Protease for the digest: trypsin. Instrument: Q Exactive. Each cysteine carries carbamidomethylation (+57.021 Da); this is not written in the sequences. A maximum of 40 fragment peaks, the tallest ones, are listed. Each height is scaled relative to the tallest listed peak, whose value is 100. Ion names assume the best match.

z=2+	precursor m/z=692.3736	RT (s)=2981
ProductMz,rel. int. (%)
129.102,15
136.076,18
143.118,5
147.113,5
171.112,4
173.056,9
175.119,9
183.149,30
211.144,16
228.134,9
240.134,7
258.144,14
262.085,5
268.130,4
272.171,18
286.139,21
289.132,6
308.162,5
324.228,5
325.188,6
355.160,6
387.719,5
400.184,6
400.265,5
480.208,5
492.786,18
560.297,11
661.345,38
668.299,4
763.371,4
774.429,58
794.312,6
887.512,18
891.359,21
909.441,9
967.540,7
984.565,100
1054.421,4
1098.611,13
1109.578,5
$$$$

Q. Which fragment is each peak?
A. 143.118 = int. GL-CO; 171.112 = int. GL; 173.056 = b2; 175.119 = y1; 183.149 = int. PI-CO; 211.144 = int. PI; 228.134 = int. LN; 258.144 = a3; 262.085 = int. TC; 268.130 = b3-H2O; 272.171 = y2; 286.139 = b3; 289.132 = int. CK; 324.228 = int. PIL; 325.188 = int. LNP; 387.719 = y6^2; 400.184 = b4; 400.265 = y3; 480.208 = b5-NH3; 492.786 = y8^2; 560.297 = y4; 661.345 = y5; 774.429 = y6; 887.512 = y7; 967.540 = y8-NH3; 984.565 = y8; 1098.611 = y9

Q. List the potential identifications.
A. {"N[Deamidated]GLNPILTCKPR": 0.98}

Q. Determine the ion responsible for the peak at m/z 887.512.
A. The signal at m/z 887.512 corresponds to y7, namely the last 7 residues (ILTCKPR), charge 1+.